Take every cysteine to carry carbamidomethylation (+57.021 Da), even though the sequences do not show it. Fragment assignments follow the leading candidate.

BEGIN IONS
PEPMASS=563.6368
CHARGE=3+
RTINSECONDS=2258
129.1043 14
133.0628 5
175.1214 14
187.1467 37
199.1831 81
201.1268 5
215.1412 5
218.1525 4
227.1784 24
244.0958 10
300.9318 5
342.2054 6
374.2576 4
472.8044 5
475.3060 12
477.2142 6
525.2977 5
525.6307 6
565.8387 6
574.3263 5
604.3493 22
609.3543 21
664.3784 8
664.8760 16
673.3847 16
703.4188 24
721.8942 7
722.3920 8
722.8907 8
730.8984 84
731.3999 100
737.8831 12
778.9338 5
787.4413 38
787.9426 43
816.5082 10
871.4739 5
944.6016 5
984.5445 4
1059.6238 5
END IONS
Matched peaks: none made
Best candidate: none found

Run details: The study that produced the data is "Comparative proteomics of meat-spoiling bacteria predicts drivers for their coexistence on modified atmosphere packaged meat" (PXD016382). The protease here was trypsin. Fragment spectra were generated by HCD and measured on Q Exactive HF-X.